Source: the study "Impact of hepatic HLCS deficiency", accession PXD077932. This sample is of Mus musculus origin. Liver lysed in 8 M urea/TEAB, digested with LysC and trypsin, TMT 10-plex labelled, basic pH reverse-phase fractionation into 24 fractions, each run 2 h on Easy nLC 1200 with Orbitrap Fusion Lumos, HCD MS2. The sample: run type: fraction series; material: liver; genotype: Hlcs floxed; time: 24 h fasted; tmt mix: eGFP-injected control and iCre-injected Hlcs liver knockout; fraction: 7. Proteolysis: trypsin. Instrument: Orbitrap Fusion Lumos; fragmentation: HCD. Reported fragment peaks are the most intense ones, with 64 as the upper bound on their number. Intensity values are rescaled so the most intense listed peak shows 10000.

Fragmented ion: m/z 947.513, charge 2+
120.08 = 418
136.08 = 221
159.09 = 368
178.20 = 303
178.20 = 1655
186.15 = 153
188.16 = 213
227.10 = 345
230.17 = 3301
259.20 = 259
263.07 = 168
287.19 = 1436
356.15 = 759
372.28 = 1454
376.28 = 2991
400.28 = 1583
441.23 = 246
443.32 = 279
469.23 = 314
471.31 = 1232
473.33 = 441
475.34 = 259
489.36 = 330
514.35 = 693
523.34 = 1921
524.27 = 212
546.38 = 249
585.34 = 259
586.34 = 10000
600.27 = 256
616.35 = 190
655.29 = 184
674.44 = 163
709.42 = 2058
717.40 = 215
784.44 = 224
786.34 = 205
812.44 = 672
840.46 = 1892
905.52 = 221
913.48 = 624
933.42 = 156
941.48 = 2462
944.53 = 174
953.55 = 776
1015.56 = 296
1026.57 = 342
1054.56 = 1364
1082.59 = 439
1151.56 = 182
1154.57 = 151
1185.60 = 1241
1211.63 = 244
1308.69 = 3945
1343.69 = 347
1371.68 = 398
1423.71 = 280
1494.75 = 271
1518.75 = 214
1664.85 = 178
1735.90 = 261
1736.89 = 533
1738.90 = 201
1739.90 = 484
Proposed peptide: [TMT6plex]-GIADPEEIMWFK[TMT6plex] 0.99
Chemical formula: C83[13C]8H138N16[15N]2O23S; Calculated monoisotopic mass: 1893.0112 Da; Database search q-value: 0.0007; Termini: one end was not made by the enzyme
Identified fragments: {"Imm-F": 120.08, "Imm-W": 159.09, "int(PE)": 227.10, "intact tag": 230.17, "a1": 259.20, "b1": 287.19, "int(PEE)": 356.15, "a2": 372.28, "y1": 376.28, "b2": 400.28, "a3": 443.32, "int(PEEI)": 469.23, "b3": 471.31, "y2": 523.34, "b4": 586.34, "int(PEEIM)": 600.27, "y3": 709.42, "a6": 784.44, "b6": 812.44, "y4": 840.46, "a7": 913.48, "b7": 941.48, "y5": 953.55, "a8": 1026.57, "b8": 1054.56, "y6": 1082.59, "b9": 1185.60, "y7": 1211.63, "y8": 1308.69, "a10": 1343.69, "b10": 1371.68, "y9": 1423.71, "y10": 1494.75, "b11": 1518.75}